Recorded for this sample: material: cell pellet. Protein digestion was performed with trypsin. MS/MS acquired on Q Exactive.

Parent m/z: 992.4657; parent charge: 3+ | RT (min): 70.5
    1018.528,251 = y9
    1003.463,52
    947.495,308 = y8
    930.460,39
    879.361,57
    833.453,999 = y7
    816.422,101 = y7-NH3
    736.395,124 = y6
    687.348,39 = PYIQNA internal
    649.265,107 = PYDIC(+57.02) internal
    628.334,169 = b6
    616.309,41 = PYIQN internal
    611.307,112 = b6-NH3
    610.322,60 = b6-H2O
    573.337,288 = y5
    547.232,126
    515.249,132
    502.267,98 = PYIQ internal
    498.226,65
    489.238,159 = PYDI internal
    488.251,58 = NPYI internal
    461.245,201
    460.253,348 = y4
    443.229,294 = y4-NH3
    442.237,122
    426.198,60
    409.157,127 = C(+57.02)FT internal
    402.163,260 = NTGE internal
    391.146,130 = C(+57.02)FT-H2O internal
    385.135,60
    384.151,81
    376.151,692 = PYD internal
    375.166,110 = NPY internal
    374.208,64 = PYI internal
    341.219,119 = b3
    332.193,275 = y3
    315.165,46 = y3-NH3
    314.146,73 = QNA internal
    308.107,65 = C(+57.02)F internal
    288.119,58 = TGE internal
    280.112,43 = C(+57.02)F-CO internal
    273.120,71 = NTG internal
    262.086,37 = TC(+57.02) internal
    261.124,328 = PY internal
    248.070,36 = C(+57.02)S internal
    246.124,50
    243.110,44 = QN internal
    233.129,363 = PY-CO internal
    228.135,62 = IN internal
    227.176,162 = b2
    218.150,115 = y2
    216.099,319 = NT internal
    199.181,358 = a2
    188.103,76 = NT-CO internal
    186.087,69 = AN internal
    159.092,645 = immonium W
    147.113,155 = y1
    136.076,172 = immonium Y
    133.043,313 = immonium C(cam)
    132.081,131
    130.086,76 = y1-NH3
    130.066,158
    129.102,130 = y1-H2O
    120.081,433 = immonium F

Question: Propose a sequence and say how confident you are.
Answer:
* IINTGEPYDIC(+57.02)FTC(+57.02)SWANPYIQNAK	99%

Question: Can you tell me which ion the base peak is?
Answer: What appears at m/z 833.453 is y7, namely the last 7 residues (PYIQNAK), charge 1+.